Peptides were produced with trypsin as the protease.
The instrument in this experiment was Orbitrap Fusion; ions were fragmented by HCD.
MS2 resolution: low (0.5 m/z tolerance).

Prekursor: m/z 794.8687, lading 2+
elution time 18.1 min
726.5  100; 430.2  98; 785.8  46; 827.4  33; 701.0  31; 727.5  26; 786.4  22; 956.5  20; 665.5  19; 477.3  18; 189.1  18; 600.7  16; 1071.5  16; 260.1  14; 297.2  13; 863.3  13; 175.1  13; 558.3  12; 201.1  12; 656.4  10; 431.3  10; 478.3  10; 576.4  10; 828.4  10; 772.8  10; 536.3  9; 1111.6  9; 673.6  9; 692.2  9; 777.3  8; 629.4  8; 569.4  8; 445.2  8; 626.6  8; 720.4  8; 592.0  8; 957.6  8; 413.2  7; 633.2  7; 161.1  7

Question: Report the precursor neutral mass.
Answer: Taking the proton mass 1.00728 off the m/z and then multiplying by 2 gives 1587.723 Da.

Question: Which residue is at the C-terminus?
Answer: Arginine (R)

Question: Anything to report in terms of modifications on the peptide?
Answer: None.

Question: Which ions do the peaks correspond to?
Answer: 175.1 is y1 +R; 430.2 is y4 +PSA; 558.3 is y5 +K; 629.4 is y6 +A; 726.5 is y7 +P; 827.4 is y8 +T; 956.5 is y9 +E; 1071.5 is y10 +D; 536.3 is y10²⁺; 665.5 is y12²⁺ +EE; 701.0 is y13²⁺ +A; 189.1 is b2 +GM; 260.1 is b3 +A; 633.2 is b6 +EED; 863.3 is b8 +ET; 413.2 is y4-NH3; 592.0 is y11-H2O²⁺; 656.4 is y12-H2O²⁺; 161.1 is a2; 785.8 is precursor-H2O²⁺; 431.3 is y4 isotope; 727.5 is y7 isotope; 828.4 is y8 isotope; 957.6 is y9 isotope

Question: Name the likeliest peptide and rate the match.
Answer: GMAEEDETPAKPSAR
Probability correct: 99%

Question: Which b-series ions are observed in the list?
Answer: b2, b3, b6 and b8.

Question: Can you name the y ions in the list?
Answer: y1, y4, y5, y6, y7, y8, y9, y10, y12 and y13.

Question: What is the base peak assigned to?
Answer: The peak at m/z 726.5 is y7: the last 7 residues (PAKPSAR), charge 1+.

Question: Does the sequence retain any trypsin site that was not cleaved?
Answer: No missed sites.